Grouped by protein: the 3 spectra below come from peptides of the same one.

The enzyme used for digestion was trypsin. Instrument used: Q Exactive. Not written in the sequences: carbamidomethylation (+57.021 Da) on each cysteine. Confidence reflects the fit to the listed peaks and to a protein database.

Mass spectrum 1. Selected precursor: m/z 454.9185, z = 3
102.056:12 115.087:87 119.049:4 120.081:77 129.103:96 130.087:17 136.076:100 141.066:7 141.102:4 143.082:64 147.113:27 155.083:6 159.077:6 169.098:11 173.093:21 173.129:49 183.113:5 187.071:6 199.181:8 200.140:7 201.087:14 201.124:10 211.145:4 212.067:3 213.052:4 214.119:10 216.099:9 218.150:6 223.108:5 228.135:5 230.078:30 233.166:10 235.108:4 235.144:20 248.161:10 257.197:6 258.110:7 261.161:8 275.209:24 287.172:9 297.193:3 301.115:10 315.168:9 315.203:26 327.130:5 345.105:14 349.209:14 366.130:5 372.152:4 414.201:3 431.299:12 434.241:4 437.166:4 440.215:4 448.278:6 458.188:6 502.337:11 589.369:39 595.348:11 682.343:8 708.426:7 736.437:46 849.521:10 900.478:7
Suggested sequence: AAAADNLFSAGVKK, almost certain, 99%
Annotation: 115.087: a2; 120.081: imm. F; 129.103: y1-H2O; 130.087: y1-NH3; 143.082: b2; 147.113: y1; 214.119: b3; 216.099: int. SAG; 228.135: int. AGV; 257.197: y2-H2O; 258.110: int. AAD; 275.209: y2; 301.115: int. ADN; 315.168: int. SAGV; 372.152: int. AADN; 414.201: int. ADNL; 431.299: y4; 502.337: y5; 589.369: y6; 736.437: y7; 849.521: y8

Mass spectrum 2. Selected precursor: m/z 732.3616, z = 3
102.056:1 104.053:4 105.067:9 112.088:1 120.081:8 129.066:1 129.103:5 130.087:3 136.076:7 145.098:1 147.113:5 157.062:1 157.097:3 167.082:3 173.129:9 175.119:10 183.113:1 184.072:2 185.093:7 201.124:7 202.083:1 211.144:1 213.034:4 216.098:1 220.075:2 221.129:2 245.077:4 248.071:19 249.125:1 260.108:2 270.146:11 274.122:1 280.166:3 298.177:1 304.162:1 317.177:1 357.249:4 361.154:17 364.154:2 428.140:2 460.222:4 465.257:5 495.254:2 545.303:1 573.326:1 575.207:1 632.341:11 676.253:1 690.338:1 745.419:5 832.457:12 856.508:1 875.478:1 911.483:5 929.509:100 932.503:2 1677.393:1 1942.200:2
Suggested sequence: SCLVTFDENSIPSISQLER, almost certain, 99%
Annotation: 102.056: imm. E; 112.088: imm. R-NH3; 120.081: imm. F; 157.097: int. PS-CO; 167.082: int. PS-H2O; 173.129: int. VT-CO; 175.119: y1; 183.113: int. VT-H2O; 184.072: int. NS-H2O; 185.093: int. PS; 201.124: int. VT; 202.083: int. NS; 211.144: int. IP; 216.098: int. SQ; 220.075: a2; 221.129: int. TF-CO; 245.077: int. DE; 248.071: b2; 249.125: int. TF; 274.122: int. CL; 280.166: int. SIP-H2O; 298.177: int. SIP; 304.162: y2; 361.154: b3; 364.154: int. TFD; 460.222: b4; 465.257: y8(2+); 545.303: y4; 632.341: y5; 690.338: b6-H2O; 745.419: y6; 832.457: y7; 929.509: y8

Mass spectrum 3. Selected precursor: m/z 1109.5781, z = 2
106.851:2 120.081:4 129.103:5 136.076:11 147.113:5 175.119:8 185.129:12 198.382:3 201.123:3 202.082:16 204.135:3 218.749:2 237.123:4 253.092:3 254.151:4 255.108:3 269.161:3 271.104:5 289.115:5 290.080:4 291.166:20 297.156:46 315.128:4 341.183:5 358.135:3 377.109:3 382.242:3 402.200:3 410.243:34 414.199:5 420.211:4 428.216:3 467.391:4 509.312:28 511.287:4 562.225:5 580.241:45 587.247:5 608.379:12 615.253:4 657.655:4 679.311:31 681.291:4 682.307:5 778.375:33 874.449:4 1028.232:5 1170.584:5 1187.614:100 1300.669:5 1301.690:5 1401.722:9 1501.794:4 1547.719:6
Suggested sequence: IASNSSGTVTLPAQIVVCESGK, almost certain, 99%
Annotation: 129.103: y1-H2O; 147.113: y1; 185.129: b2; 201.123: int. TV; 202.082: int. SN; 204.135: y2; 254.151: b3-H2O; 271.104: int. SNS-H2O; 289.115: int. SNS; 290.080: int. CE; 291.166: y3; 297.156: int. PAQ; 402.200: y4-H2O; 410.243: int. LPAQ; 420.211: y4; 509.312: int. PAQIV; 562.225: y5-H2O; 580.241: y5; 608.379: int. PAQIVV; 679.311: y6; 778.375: y7; 874.449: y8-NH3; 1170.584: y11-NH3; 1187.614: y11; 1401.722: y13

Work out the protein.
Hexokinase (HMPREF9195_01356, A0AA87TEV2, Treponema medium).

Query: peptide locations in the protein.
SCLVTFDENSIPSISQLER (83-101), IASNSSGTVTLPAQIVVCESGK (236-257), AAAADNLFSAGVKK (301-314).

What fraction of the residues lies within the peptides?
They account for 55 of the protein's 446 residues (12%).